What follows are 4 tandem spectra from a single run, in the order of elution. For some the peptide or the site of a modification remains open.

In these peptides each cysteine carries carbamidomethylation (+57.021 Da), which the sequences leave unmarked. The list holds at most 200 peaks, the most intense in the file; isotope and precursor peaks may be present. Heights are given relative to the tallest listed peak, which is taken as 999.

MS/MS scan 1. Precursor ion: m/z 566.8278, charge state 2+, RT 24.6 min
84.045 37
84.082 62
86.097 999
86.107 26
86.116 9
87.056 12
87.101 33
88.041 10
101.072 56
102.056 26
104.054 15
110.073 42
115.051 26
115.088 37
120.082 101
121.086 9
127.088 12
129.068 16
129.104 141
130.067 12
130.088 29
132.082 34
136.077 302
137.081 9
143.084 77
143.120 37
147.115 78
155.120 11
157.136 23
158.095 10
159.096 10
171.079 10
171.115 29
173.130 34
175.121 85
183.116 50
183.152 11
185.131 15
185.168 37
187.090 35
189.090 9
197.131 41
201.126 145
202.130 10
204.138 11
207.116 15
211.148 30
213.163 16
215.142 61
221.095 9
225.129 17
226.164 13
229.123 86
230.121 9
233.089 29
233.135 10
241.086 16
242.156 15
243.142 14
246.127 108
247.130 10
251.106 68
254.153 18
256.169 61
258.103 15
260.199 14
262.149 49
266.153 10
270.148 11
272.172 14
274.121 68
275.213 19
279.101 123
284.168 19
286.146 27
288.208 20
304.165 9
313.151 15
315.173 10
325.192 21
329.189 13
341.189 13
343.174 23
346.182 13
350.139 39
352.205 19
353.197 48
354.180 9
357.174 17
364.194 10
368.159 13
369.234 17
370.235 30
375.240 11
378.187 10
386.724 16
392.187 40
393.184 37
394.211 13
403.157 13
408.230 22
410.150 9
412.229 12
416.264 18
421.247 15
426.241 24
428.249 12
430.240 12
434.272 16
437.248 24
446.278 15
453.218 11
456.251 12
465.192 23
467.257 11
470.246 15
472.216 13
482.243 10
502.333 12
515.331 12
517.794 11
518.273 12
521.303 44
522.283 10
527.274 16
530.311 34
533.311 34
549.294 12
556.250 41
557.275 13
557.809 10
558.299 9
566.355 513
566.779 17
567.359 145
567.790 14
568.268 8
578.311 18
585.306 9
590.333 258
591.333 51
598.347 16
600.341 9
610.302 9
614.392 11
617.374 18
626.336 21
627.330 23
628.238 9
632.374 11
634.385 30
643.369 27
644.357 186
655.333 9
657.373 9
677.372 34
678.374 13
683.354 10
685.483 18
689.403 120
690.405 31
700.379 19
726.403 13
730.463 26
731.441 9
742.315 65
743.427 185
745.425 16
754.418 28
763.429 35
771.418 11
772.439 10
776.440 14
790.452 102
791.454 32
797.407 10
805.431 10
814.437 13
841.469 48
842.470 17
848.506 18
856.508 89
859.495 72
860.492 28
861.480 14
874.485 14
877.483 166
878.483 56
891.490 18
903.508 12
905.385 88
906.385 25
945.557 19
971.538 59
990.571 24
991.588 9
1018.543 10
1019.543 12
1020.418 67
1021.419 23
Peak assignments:
| m/z | ion |
|---|---|
| 175.121 | y1 |
| 375.240 | y3 |
| 446.278 | y4 |
| 533.311 | y5 |
| 590.333 | y6 |
| 689.403 | y7 |
| 790.452 | y8 |
| 877.483 | y9 |
| 990.571 | y10 |
| 143.084 | b2 |
| 256.169 | b3 |
| 600.341 | b7 |
| 158.095 | y1-NH3 |
| 772.439 | y8-H2O |
| 386.724 | y8-H2O++ |
| 430.240 | y9-H2O++ |
| 325.192 | b4-H2O |
| 426.241 | b5-H2O |
| 115.088 | a2 |
| 315.173 | VGSA internal |
| 329.189 | GSAI internal |
| 86.097 | L/I immonium |
| 591.333 | y6 isotope |
| 690.405 | y7 isotope |
| 791.454 | y8 isotope |
| 878.483 | y9 isotope |
Match: AALSTVGSAISR
Probability: 0.99
Calculated monoisotopic mass: 1131.6248 Da
Matched intensity: 29%
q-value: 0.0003
Peptide ends: one end was not made by the enzyme
Residues the ladder does not order: I10-S11

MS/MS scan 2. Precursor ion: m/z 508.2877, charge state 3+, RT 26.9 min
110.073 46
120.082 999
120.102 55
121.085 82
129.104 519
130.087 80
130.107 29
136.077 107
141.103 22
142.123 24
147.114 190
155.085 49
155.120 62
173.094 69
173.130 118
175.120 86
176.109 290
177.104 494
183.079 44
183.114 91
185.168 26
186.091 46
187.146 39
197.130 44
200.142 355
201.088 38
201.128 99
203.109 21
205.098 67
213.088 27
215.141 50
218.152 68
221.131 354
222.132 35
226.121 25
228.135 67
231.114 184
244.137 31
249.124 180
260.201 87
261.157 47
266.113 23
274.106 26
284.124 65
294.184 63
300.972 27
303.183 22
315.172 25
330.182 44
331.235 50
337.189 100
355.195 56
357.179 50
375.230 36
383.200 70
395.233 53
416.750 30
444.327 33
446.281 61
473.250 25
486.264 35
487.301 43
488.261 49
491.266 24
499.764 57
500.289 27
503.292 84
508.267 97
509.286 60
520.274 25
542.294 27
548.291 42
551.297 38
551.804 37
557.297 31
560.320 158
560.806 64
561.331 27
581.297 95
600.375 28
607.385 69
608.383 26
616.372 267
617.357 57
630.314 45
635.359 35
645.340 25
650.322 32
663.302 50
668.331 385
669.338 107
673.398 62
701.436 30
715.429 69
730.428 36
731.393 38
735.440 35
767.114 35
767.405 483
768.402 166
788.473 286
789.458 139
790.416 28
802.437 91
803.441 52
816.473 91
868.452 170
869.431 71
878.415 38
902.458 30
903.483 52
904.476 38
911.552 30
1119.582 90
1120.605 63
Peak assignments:
| m/z | ion |
|---|---|
| 147.114 | y1 |
| 218.152 | y2 |
| 331.235 | y3 |
| 444.327 | y4 |
| 607.385 | y5 |
| 735.440 | y6 |
| 1119.582 | y10 |
| 560.320 | y10++ |
| 205.098 | b2 |
| 330.182 | b7++ |
| 129.104 | y1-H2O |
| 130.087 | y1-NH3 |
| 200.142 | y2-H2O |
| 201.128 | y2-NH3 |
| 551.297 | y10-H2O++ |
| 177.104 | a2 |
| 120.082 | F immonium |
| 136.077 | Y immonium |
| 121.085 | F immonium isotope |
| 130.107 | y1-H2O isotope |
| 608.383 | y5 isotope |
Match: GFAKPGTEQYLLAK
Probability: 0.95
Calculated monoisotopic mass: 1521.8191 Da
Matched intensity: 34%
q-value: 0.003
Peptide ends: one end was not made by the enzyme
Residues the ladder does not order: G1-F2, A3-K4, P5-T7

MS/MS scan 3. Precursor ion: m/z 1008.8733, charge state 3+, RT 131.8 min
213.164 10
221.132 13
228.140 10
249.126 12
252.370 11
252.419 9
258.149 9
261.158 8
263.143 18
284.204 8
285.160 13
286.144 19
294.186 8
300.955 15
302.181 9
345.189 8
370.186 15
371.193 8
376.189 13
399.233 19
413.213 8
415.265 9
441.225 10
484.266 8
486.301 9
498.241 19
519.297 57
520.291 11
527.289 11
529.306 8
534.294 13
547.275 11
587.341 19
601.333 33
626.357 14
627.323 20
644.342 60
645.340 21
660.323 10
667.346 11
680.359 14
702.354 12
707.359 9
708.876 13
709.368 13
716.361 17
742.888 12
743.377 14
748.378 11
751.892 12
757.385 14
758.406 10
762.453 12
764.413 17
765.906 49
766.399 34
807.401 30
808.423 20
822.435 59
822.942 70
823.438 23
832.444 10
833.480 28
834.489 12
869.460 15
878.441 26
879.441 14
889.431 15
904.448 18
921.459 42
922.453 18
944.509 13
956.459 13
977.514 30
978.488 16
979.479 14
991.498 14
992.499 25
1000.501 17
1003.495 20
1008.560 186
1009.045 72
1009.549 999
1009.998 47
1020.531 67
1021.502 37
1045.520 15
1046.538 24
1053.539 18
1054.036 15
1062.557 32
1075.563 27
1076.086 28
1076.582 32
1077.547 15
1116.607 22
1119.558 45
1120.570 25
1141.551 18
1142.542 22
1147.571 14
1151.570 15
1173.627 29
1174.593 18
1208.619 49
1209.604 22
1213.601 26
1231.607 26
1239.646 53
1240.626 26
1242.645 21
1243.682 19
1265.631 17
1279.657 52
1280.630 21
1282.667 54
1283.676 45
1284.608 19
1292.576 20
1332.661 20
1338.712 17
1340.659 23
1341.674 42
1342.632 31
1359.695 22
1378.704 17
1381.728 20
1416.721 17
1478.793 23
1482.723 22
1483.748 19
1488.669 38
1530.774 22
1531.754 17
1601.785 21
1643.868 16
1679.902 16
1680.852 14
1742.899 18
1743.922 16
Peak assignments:
| m/z | ion |
|---|---|
| 261.158 | y2 |
| 376.189 | y3 |
| 547.275 | y4 |
| 644.342 | y5 |
| 807.401 | y6 |
| 921.459 | y7 |
| 1020.531 | y8 |
| 1119.558 | y9 |
| 1282.667 | y10 |
| 1381.728 | y11 |
| 213.164 | b2 |
| 762.453 | b7 |
| 833.480 | b8 |
| 1116.607 | b11 |
| 1173.627 | b12 |
| 1359.695 | b13 |
| 680.359 | b13++ |
| 1416.721 | b14 |
| 708.876 | b14++ |
| 1530.774 | b15 |
| 1643.868 | b16 |
| 822.435 | b16++ |
| 1742.899 | b17 |
| 1239.646 | b23++ |
| 627.323 | y5-NH3 |
| 1003.495 | y8-NH3 |
| 1265.631 | y10-NH3 |
| 1341.674 | b13-H2O |
| 757.385 | b15-NH3++ |
| 944.509 | b18-H2O++ |
| 645.340 | y5 isotope |
| 822.942 | b16++ isotope |
| 823.438 | b16++ 2nd isotope |
| 834.489 | b8 isotope |
| 1120.570 | y9 isotope |
| 1283.676 | y10 isotope |
Match: LVEGILHAPDAGWGNLVYVVNYPK[Carbamyl]DNK
Probability: 0.85
Calculated monoisotopic mass: 3023.5505 Da
Matched intensity: 24%
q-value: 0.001
Residues the ladder does not order: L1-V2, E3-H7, P9-A11, N26-K27

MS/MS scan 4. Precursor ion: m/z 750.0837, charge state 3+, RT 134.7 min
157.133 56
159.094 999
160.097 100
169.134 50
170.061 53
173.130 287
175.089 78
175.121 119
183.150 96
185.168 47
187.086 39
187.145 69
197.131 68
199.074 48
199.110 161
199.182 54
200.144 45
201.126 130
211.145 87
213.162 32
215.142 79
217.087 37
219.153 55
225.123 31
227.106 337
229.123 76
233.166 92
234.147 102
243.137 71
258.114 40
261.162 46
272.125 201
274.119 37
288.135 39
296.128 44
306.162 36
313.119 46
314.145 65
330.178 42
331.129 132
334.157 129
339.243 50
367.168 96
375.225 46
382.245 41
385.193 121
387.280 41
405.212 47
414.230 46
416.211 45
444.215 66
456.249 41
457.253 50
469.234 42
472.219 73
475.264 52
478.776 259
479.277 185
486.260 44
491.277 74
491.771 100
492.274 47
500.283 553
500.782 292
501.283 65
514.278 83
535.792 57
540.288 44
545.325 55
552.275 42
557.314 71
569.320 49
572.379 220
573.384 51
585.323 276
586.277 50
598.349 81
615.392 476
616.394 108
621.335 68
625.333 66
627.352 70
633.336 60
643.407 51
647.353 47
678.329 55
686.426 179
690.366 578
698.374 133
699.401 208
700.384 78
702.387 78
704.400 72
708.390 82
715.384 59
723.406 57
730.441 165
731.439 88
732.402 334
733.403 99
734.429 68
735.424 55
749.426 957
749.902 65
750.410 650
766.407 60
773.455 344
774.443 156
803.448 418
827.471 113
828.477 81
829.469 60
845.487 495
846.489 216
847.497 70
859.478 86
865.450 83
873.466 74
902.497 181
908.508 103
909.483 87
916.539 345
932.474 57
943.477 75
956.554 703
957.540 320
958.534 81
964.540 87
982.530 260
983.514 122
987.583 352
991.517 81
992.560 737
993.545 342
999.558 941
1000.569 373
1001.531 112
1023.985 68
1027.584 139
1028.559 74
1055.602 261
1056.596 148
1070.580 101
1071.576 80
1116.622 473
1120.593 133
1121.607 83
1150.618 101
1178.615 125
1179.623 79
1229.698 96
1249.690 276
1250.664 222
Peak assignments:
| m/z | ion |
|---|---|
| 234.147 | y2 |
| 615.392 | y5 |
| 686.426 | y6 |
| 773.455 | y7 |
| 902.497 | y8 |
| 999.558 | y9 |
| 500.283 | y9++ |
| 1070.580 | y10 |
| 535.792 | y10++ |
| 702.387 | y12++ |
| 486.260 | b4 |
| 585.323 | b5 |
| 732.402 | b6 |
| 845.487 | b7 |
| 992.560 | b8 |
| 1178.615 | b9 |
| 1249.690 | b10 |
| 625.333 | b10++ |
| 598.349 | y5-NH3 |
| 982.530 | y9-NH3 |
| 491.277 | y9-H2O++ |
| 491.771 | y9-NH3++ |
| 873.466 | y15-NH3++ |
| 469.234 | b4-NH3 |
| 715.384 | b6-NH3 |
| 827.471 | b7-H2O |
| 704.400 | a6 |
| 382.245 | PLK[Carbamyl] internal |
| 159.094 | W immonium |
| 160.097 | W immonium isotope |
| 492.274 | y9-NH3++ isotope |
| 500.782 | y9++ isotope |
| 501.283 | y9++ 2nd isotope |
| 616.394 | y5 isotope |
| 733.403 | b6 isotope |
| 828.477 | b7-H2O isotope |
| 846.489 | b7 isotope |
| 847.497 | b7 2nd isotope |
| 1000.569 | y9 isotope |
| 1071.576 | y10 isotope |
| 1179.623 | b9 isotope |
Match: KEDLVFIFWAPESAPLK[Carbamyl]SK
Probability: 0.80
Other contenders: KEDLVFIFWAPESAPLKSK[Carbamyl] (0.05)

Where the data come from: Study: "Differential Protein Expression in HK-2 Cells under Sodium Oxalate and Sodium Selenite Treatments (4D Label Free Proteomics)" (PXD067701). Source species: Homo sapiens. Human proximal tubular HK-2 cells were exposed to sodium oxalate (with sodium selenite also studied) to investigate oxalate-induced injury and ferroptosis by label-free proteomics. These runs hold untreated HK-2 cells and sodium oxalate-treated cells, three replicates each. Conditions of this sample: strain: HK-2; material: cells. Proteins were cut into peptides with trypsin. Tandem mass spectra were obtained on Q Exactive by means of HCD fragmentation.